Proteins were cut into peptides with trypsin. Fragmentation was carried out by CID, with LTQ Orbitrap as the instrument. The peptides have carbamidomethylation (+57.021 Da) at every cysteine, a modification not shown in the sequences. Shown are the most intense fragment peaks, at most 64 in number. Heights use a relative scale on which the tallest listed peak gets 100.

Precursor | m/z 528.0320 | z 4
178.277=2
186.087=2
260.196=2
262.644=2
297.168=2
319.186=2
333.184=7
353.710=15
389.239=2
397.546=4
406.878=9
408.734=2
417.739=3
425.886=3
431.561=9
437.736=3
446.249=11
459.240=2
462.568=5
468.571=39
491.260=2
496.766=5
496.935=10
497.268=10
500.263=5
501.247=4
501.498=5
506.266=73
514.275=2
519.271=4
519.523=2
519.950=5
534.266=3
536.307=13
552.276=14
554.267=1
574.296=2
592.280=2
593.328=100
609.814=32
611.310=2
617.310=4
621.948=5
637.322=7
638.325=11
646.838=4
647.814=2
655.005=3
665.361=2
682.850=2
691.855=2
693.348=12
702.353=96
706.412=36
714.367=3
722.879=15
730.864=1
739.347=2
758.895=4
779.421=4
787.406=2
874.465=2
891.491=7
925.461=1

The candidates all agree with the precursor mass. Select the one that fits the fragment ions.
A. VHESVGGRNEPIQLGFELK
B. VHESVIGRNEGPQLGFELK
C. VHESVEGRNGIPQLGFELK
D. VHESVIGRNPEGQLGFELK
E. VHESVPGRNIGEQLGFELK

D fits best.

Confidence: confident
Annotated peaks:
m/z 186.087: GQ internal
m/z 260.196: y2
m/z 297.168: y5(2+)
m/z 333.184: b6(2+)
m/z 353.710: y6(2+)
m/z 389.239: y3
m/z 406.878: b11(3+)
m/z 408.734: y7-H2O(2+)
m/z 417.739: y7(2+)
m/z 425.886: b12(3+)
m/z 437.736: y8-NH3(2+)
m/z 446.249: y8(2+)
m/z 468.571: b13(3+)
m/z 496.766: b9(2+)
m/z 506.266: b14(3+)
m/z 519.950: y14(3+)
m/z 534.266: b5-H2O
m/z 536.307: y4
m/z 552.276: b5
m/z 574.296: b16(3+)
m/z 593.328: y5
m/z 609.814: b11(2+)
m/z 617.310: b17(3+)
m/z 638.325: b12(2+)
m/z 655.005: b18(3+)
m/z 665.361: b6
m/z 693.348: b13-H2O(2+)
m/z 702.353: b13(2+)
m/z 706.412: y6
m/z 714.367: y13-NH3(2+)
m/z 722.879: y13(2+)
m/z 758.895: b14(2+)
m/z 779.421: y14(2+)
m/z 787.406: b15(2+)
m/z 874.465: y8-NH3
m/z 891.491: y8
m/z 925.461: b17(2+)